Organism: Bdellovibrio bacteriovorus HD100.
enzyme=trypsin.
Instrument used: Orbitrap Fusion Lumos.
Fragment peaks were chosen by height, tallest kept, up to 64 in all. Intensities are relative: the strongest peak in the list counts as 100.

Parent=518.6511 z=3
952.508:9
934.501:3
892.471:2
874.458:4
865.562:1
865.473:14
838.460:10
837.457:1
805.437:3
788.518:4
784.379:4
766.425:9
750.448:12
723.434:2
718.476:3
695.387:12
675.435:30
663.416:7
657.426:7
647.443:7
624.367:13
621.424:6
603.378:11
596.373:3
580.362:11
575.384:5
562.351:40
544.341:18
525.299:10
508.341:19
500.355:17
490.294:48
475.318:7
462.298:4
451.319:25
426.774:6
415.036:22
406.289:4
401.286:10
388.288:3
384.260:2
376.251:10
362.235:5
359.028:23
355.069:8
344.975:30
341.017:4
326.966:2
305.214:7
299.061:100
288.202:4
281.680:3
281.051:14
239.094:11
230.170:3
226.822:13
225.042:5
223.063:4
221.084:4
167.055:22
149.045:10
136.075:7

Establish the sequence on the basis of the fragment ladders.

The 3+ precursor ion, m/z 518.6511, has neutral mass 1552.931 Da.

y ions read from the C-terminal end; the starting point is water plus a proton (19.018):
y1 451.319: +432.301 = K(+304.21)
y2 580.362: +129.043 = E
y3 695.387: +115.025 = D
y4 766.425: +71.038 = A
From the end of the y ladder to the whole peptide (MH+): 787.51 = an unresolved gap

b ladder as read from the N-terminus, with a proton (1.007) as the base:
b1 362.235: +361.228 = G with the terminal +304.21
b2 475.318: +113.083 = L/I
b3 562.351: +87.033 = S
b4 675.435: +113.084 = L/I
b5 788.518: +113.083 = L/I

matched_peptide = (tmtpro)-GISILADEK(tmtpro); calculated_mass = 1552.932 Da. The masses do not tell L from I, so that choice is not read from the ladders.

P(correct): 99%
Peak identities:
562.351,b3
675.435,b4
451.319,y1
544.341,b3-18
695.387,y3
580.362,y2
766.425,y4
475.318,b2
305.214,whole tag
647.443,a4
657.426,b4-18
362.235,b1
788.518,b5
281.680,y2-18^2
Likely co-fragmented peptide: (tmtpro)-ANISDSYVLLR/3 at m/z 518.97, with y2 288.202, y3 401.286, b2 490.294, y4 500.355, b3 603.378, y5 663.416, y6 750.448, b5 805.437, y7 865.473, b6 892.471, y8 952.508